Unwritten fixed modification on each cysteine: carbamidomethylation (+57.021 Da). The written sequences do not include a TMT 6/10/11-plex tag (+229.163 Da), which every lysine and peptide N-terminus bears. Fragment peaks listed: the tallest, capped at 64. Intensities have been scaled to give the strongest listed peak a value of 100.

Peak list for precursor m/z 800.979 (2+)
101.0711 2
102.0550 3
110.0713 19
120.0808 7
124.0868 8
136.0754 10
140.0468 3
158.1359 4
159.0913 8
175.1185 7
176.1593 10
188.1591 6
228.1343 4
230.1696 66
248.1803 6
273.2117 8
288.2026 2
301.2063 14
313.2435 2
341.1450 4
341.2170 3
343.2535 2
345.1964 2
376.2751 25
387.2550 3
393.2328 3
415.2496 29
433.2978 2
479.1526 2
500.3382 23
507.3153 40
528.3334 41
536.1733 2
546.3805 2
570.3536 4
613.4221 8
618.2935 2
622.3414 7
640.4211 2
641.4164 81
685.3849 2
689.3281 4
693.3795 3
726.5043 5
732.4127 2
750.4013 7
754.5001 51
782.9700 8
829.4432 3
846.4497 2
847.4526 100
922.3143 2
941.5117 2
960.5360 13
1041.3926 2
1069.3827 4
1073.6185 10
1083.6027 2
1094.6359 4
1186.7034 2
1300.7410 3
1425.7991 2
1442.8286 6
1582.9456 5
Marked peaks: 376.2751 -> y_1 +K; 507.3153 -> y_2 +M; 622.3414 -> y_3 +D; 693.3795 -> y_4 +A; 750.4013 -> y_5 +G; 847.4526 -> y_6 +P; 960.5360 -> y_7 +I; 1073.6185 -> y_8 +L; 1186.7034 -> y_9 +I; 1300.7410 -> y_10 +N; 301.2063 -> b_1 +A; 415.2496 -> b_2 +N; 528.3334 -> b_3 +I; 641.4164 -> b_4 +L; 754.5001 -> b_5 +I; 1094.6359 -> b_9; 829.4432 -> y_6-H2O; 273.2117 -> a_1; 387.2550 -> a_2; 500.3382 -> a_3; 613.4221 -> a_4; 726.5043 -> a_5; 228.1343 -> int NI; 341.1450 -> int PGAD; 341.2170 -> int NIL; 230.1696 -> intact tag
First choice: ANILIPGADMK
Assignment confidence: confident, 99%
Close rivals: none close
Elemental formula: C66[13C]8H127N15[15N]2O19S | Matched intensity: 77% | Bond coverage: 10 of 10 | Protein's organism: Nematostella vectensis | Observed mass: 1599.943 Da | Order not fixed by the main ion series: none

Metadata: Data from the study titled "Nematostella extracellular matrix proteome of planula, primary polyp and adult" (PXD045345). In terms of species, the sample is from Nematostella vectensis. Conditions of this sample: material: decellularized mesoglea (extracellular matrix). Peptides were produced with trypsin as the protease. The mass spectrometer was Q Exactive.